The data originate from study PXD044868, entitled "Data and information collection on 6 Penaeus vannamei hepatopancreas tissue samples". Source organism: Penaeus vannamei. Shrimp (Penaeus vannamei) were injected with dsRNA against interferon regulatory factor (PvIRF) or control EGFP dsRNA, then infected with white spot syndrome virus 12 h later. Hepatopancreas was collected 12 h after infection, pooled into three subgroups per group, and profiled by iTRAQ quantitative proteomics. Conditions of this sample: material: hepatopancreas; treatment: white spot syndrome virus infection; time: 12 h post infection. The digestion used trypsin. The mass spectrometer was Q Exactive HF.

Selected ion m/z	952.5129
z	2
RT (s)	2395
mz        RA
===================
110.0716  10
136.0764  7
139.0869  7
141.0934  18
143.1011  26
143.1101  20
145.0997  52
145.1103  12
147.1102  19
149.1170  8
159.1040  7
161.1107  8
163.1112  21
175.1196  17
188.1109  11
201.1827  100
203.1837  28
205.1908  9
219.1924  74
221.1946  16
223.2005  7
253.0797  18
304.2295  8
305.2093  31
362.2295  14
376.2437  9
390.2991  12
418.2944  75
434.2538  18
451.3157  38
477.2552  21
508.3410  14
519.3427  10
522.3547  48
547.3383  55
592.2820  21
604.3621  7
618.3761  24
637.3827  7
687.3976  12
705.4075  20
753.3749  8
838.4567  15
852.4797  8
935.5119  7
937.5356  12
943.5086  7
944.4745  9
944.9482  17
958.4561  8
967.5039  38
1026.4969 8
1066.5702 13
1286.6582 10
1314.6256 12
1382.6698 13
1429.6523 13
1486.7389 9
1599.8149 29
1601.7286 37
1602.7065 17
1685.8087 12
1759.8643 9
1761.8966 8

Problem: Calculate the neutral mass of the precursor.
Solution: Applying (m/z − 1.00728) × 2 yields 1903.011 Da.

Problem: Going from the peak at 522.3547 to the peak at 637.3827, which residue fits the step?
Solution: Observed 115.0280, residue mass 115.0269, matched to aspartate (D).

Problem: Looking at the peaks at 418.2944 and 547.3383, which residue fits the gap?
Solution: The distance between the peaks is 129.0439, which fits the residue mass of glutamate (E), 129.0426.

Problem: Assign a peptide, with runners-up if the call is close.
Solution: (+304.21)-LEASFDVSNDAK(+304.21)
Chance of being right: 99%

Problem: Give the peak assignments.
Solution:
* 390.2991 = a1
* 418.2944 = b1
* 451.3157 = y1
* 519.3427 = a2
* 522.3547 = y2
* 547.3383 = b2
* 618.3761 = b3
* 637.3827 = y3
* 687.3976 = b4-18
* 705.4075 = b4
* 838.4567 = y5
* 852.4797 = b5
* 943.5086 = parent-18^2+
* 967.5039 = b6
* 1066.5702 = b7
* 1286.6582 = y9
* 1382.6698 = b10
* 1486.7389 = y11

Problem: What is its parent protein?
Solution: Hemolymph clottable protein (C7M84_016267, A0A423SNP0), residues 1320 to 1331 (not unique: other genes encoding it, 2).

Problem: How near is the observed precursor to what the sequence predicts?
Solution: m/z calculated: 952.5147. Resulting error: -1.9 ppm.

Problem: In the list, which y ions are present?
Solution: y1, y2, y3, y5, y9 and y11.

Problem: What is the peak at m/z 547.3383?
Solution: The ion at m/z 547.3383 is b2, corresponding to the first 2 residues (LE), charge 1+.